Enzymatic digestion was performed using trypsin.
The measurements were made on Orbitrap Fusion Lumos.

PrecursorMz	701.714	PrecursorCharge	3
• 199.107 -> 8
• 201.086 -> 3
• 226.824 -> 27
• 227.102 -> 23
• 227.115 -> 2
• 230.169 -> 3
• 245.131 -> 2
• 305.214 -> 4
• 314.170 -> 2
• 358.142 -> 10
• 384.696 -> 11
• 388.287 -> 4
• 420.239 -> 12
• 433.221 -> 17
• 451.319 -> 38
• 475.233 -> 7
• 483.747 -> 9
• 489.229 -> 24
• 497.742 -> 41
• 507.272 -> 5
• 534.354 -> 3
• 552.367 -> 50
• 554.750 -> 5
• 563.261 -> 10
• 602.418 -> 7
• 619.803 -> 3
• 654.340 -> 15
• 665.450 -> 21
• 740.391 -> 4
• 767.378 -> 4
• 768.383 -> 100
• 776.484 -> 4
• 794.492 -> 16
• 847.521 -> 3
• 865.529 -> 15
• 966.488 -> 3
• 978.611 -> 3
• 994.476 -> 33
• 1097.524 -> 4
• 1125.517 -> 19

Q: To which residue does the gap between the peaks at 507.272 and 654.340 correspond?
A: The residue matching the gap of 147.068 is phenylalanine (F), residue mass 147.068.

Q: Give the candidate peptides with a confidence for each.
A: [TMTpro]-N[Deamidated]SFNPEMIAELTK[TMTpro], probability 0.99

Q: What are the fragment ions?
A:
* 199.107 = int(PE-CO)
* 201.086 = int(AE)
* 227.102 = int(PE)
* 245.131 = int(MI)
* 305.214 = cleaved tag
* 314.170 = int(IAE)
* 358.142 = int(PEM)
* 420.239 = b1
* 451.319 = y1
* 507.272 = b2
* 534.354 = y2-H2O
* 552.367 = y2
* 654.340 = b3
* 665.450 = y3
* 740.391 = a4
* 768.383 = b4
* 776.484 = y4-H2O
* 794.492 = y4
* 847.521 = y5-H2O
* 865.529 = y5
* 966.488 = a6
* 978.611 = y6
* 994.476 = b6
* 1097.524 = a7
* 1125.517 = b7

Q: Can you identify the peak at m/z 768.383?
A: m/z 768.383 = b4; the first 4 residues (NSFN), charge 1+.

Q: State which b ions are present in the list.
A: b1, b2, b3, b4, b6 and b7.